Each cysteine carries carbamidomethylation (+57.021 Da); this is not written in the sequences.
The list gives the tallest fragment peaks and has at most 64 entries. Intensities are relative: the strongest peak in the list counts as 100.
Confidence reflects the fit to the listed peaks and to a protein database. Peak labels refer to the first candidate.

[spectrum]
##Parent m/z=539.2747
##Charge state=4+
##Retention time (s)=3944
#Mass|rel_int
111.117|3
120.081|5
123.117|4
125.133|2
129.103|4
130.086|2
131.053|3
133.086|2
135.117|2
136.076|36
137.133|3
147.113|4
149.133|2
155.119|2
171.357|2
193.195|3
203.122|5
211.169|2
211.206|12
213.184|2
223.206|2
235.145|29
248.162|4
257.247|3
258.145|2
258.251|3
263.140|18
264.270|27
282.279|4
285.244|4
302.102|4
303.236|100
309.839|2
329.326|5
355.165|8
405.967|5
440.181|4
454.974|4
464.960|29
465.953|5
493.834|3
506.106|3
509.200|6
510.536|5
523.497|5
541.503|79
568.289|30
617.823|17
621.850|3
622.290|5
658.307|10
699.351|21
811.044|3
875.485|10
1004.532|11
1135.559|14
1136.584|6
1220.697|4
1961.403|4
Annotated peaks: {"136.08": "Imm-Y", "568.29": "y10++", "699.35": "y12++", "617.82": "y11++", "1135.56": "y10", "1004.53": "y9", "875.49": "y8", "658.31": "b7", "129.10": "y1-H2O", "147.11": "y1", "248.16": "y2", "440.18": "b5-H2O", "302.10": "b3", "258.15": "internal GSL", "130.09": "y1-NH3"}
Top candidate: EGDVGSLVYVMEDGKVEVTK
Probability correct: 0.90
Modifications: none
Elemental formula: C93H152N22O34S
Share of listed intensity explained: 29%
Bonds covered: 9 of 19
Source protein: cGMP-dependent protein kinase 1 (PRKG1, Q13976)

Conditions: Source organism: Homo sapiens. The sample was digested using trypsin. Precursor fragmentation: HCD.